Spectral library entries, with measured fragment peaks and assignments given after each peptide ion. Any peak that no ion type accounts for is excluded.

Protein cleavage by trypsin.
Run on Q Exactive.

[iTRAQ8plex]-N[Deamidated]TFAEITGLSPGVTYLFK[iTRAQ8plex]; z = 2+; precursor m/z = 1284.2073
136.076;27 imm(Y)
155.081;59 internal-PG
254.149;50 internal-PGV
265.117;27 internal-TY
355.196;53 internal-GLSP
378.198;47 internal-TYL
420.234;999 b1
451.313;349 y1
503.273;38 b2-H2O
521.281;142 b2
598.380;227 y2
631.343;48 internal-PGVTYL
640.353;32 a3
650.337;25 b3-H2O
668.348;104 b3
711.477;97 y3
739.386;119 b4
840.430;39 a5
850.423;30 b5-H2O
868.427;285 b5
874.528;70 y4
953.516;31 a6
975.577;90 y5
981.511;167 b6
1064.552;36 b7-H2O
1082.554;67 b7
1121.557;27 b8-H2O
1139.581;105 b8
1224.660;40 a9
1228.718;185 y8
1234.641;23 b9-H2O
1252.665;134 b9
1315.746;101 y9
1321.679;94 b10-H2O
1339.698;122 b10
1485.864;33 y11
1586.901;60 y12
Match confidence: 99%

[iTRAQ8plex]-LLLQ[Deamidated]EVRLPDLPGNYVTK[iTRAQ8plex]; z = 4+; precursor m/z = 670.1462
102.055;57 imm(E)
136.075;832 imm(Y)
155.081;101 internal-PG
201.123;89 internal-VT
213.086;54 internal-PD
269.123;226 internal-PGN
276.684;49 y2²⁺
305.208;200 cleaved tag
418.292;361 b1
451.313;460 y1
531.375;197 b2
552.360;999 y2
579.359;80 b7²⁺
635.901;59 b8²⁺
644.461;78 b3
651.427;243 y3
741.943;912 b10²⁺
773.501;49 b4
798.484;486 b11²⁺
875.521;142 b13²⁺
932.540;418 b14²⁺
1014.062;58 b15²⁺
1178.682;104 y8-NH3
Match confidence: 99%

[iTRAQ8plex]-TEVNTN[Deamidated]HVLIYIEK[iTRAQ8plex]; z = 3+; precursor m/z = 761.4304
110.071;680 imm(H)
136.075;183 imm(Y)
305.209;97 cleaved tag
451.315;281 y1
535.298;98 b2
542.271;176 b7-H2O²⁺
551.274;999 b7²⁺
562.341;38 y2-H2O
580.357;140 y2
591.803;99 b8-H2O²⁺
600.810;279 b8²⁺
634.362;67 b3
648.343;33 b9-H2O²⁺
657.348;123 b9²⁺
693.438;104 y3
713.889;34 b10²⁺
748.403;106 b4
849.460;75 b5
856.509;236 y4
964.485;214 b6
969.580;118 y5
1082.685;127 y6
1101.535;59 b7
1181.720;38 y7
Match confidence: 99%

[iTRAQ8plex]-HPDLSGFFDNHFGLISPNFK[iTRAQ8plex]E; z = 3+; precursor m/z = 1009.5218
110.071;718 imm(H)
212.102;32 internal-PN
213.086;71 internal-PD
224.114;32 internal-NH-CO
252.108;60 internal-NH
285.133;31 internal-HF
305.208;183 cleaved tag
414.271;473 a1
442.267;999 b1
580.351;126 y2
654.345;77 b3
660.830;105 b9²⁺
717.840;58 b10²⁺
718.336;67 b10²⁺ isotope
727.417;90 y3
777.864;32 b11-NH3²⁺
786.376;154 b11²⁺
796.928;27 y11²⁺
888.428;172 b13²⁺
938.515;373 y5
1025.546;321 y6
1036.017;32 b16-H2O²⁺
1058.531;69 y15²⁺
1138.633;148 y7
1293.118;67 y20²⁺
1308.738;171 y9
1320.639;106 b9
1434.674;174 b10
1455.784;68 y10
Match confidence: 99%

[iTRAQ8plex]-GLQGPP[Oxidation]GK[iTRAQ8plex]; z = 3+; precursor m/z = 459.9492
101.071;175 imm(Q)
127.087;325 internal-GP-CO
155.082;133 internal-GP
305.211;136 cleaved tag
311.195;241 y3²⁺
359.724;269 y4²⁺
362.233;995 b1
447.323;283 a2
451.318;293 y1
475.318;588 b2
508.338;224 y2
575.379;51 a3
603.374;307 b3
621.385;999 y3
660.397;421 b4
718.437;92 y4
775.457;101 y5
Match confidence: 90%